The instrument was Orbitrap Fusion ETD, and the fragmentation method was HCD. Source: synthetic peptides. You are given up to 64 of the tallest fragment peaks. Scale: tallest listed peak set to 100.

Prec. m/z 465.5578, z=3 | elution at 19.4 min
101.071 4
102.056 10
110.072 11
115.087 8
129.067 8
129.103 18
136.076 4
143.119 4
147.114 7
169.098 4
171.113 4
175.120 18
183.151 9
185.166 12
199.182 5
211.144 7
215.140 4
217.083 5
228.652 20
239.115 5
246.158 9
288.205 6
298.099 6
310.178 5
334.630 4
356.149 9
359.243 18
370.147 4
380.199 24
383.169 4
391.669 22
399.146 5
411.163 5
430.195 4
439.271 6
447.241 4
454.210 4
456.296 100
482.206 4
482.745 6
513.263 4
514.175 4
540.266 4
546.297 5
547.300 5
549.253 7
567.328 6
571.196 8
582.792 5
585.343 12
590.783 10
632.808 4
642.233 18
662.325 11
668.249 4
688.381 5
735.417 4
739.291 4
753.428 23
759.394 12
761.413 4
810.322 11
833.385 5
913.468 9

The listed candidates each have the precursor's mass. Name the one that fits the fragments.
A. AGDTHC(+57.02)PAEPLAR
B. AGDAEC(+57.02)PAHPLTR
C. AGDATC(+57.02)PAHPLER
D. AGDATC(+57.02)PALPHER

Result: A, AGDTHC(+57.02)PAEPLAR. Matched b and y ions: 15 for A, 3 for B, 3 for C and 3 for D.

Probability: 99%
Assigned peaks:
101.07,a2+
102.06,Imm-E
110.07,Imm-H
129.07,b2+
169.10,internal PA
175.12,y1+
183.15,internal PL-CO
211.14,internal PL
217.08,internal DT
228.65,y4++
239.12,internal TH
246.16,y2+
298.10,internal HC(+57.02)
359.24,y3+
370.15,b7++
399.15,internal THC(+57.02)
411.16,internal GDTH
439.27,y4-NH3+
454.21,a5+
456.30,y4+
482.21,b5+
514.18,internal DTHC(+57.02)
567.33,y5-H2O+
585.34,y5+
642.23,b6+
662.33,y12++
735.42,y7-H2O+
739.29,b7+
753.43,y7+
810.32,b8+
913.47,y8+